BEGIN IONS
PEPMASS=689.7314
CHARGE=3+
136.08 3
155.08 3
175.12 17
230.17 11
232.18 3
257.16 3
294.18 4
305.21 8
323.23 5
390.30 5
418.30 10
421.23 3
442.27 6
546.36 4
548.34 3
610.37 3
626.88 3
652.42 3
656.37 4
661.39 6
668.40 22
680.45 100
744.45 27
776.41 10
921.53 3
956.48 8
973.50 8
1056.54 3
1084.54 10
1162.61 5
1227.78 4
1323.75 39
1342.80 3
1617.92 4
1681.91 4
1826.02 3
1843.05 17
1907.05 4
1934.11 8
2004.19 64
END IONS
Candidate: [TMTpro]-LQDDK[TMTpro]DPM[Oxidation]LIVR
Match probability: 99%
Modified residues: a TMTpro tag on the N-terminus, a TMTpro tag on K5 and oxidation on M8; Molecular formula: C78[13C]14H157N19[15N]4O27S; Calculated mass: 2066.1691 Da; Error: +1.6 ppm; Matched intensity: 57%; Observed mass: 2066.172 Da; Residues whose order the peaks leave open: K5-D6, P7-V11
Explained peaks: 175.12 y1 | 744.45 y6 | 418.30 b1 | 546.36 b2 | 661.39 b3 | 776.41 b4 | 1323.75 b6 | 257.16 y2-NH3 | 680.45 y6-CH4SO | 1227.78 y8-CH4SO | 1342.80 y9-CH4SO | 390.30 a1 | 668.40 precursor-CH4SO+++ | 305.21 cleaved tag

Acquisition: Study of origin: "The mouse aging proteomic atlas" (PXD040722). The material is from Mus musculus. Sample conditions: strain: C57BL/6J; genotype: wild type; mixed in run: ages 6, 15, 24 and 30 months. Proteolysis was carried out with trypsin. The measurements were made on Orbitrap Fusion Lumos.